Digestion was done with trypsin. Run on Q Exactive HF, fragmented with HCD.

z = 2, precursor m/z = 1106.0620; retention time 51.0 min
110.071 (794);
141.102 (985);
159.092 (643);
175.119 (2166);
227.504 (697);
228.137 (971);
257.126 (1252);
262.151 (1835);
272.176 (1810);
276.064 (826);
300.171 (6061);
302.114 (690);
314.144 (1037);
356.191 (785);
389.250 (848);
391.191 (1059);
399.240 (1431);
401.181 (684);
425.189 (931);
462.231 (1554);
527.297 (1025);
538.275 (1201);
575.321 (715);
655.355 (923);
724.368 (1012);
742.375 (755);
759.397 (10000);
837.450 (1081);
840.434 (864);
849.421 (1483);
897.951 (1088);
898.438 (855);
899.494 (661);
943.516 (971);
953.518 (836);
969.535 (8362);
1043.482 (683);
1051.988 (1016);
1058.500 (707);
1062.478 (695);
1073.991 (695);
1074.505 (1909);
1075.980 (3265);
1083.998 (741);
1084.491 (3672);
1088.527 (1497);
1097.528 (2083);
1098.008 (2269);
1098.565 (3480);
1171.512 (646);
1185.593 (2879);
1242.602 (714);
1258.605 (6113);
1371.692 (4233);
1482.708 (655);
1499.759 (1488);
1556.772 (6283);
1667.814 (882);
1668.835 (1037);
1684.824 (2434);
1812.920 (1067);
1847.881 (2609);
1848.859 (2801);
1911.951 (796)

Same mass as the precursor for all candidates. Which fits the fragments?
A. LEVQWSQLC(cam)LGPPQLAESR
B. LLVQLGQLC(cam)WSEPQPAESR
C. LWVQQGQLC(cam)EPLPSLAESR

Which one? C, LWVQQGQLC(cam)EPLPSLAESR. Per candidate, the matched b and y ions number 5 for A, 4 for B and 21 for C.

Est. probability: 99%
Fragment matches: 159.092 W immonium; 175.119 y1; 257.126 QQ internal; 262.151 y2; 272.176 a2; 300.171 b2; 314.144 QQG internal; 356.191 VQQ internal; 391.191 y3; 399.240 b3; 462.231 y4; 527.297 b4; 575.321 y5; 655.355 b5; 742.375 y7-NH3; 759.397 y7; 840.434 b7; 897.951 y16-H2O^2+; 898.438 y16-NH3^2+; 953.518 b8; 969.535 y9; 1098.565 y10; 1242.602 b10; 1258.605 y11; 1371.692 y12; 1482.708 y13-NH3; 1499.759 y13; 1556.772 y14; 1667.814 y15-NH3; 1684.824 y15; 1911.951 y17